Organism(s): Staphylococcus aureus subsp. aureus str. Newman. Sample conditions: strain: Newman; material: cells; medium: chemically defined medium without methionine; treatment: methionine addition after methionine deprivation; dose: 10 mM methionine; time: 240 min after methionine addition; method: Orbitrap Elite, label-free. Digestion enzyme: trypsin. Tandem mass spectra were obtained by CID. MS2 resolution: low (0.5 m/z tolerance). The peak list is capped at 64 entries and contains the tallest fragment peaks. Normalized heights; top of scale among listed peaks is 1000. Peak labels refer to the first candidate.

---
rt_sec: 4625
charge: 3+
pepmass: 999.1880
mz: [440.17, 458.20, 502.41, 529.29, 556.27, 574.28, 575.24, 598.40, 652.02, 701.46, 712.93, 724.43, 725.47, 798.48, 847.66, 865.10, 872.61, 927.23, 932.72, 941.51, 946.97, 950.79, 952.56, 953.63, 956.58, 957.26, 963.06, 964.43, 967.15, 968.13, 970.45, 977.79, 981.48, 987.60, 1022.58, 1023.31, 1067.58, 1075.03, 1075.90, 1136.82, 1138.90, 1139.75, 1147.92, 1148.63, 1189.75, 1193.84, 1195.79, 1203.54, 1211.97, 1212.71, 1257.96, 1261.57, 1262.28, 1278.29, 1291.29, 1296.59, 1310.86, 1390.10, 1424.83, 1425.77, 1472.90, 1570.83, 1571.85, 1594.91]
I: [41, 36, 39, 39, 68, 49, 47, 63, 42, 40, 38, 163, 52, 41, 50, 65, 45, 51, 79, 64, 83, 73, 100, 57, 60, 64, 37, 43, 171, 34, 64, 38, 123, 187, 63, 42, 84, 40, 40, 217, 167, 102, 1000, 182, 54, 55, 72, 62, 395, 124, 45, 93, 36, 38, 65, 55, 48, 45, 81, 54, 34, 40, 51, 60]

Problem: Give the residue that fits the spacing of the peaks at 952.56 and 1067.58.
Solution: The gap is 115.02, which matches aspartate (D), residue mass 115.03.

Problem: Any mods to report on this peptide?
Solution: No, there is none to report.

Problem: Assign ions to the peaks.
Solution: y6 724.43, y8 952.56, y9 1067.58, y10 1195.79, y10(2+) 598.40, y12 1424.83, y12(2+) 712.93, y14 1594.91, y15(2+) 847.66, y20(2+) 1147.92, y21(2+) 1211.97, y22(2+) 1261.57, b6 574.28, b11 1189.75, b12(2+) 652.02, b13(2+) 701.46, b14 1472.90, b15 1571.85, b19(2+) 1022.58, b21(2+) 1136.82, b22(2+) 1193.84, y20-H2O(2+) 1138.90, b5-NH3 458.20, b6-H2O 556.27, y6 iso1 725.47, y8 iso1 953.63, y12 iso1 1425.77

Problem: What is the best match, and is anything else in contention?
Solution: {"SNSDAVKPYINIVAVNDKDLDNKTYAK": 0.99}

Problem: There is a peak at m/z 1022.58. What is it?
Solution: The annotation at m/z 1022.58 is b19(2+), which stands for the first 19 residues (SNSDAVKPYINIVAVNDKD), charge 2+.

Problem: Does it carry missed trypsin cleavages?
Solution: The peptide has 2, after K18 and K23.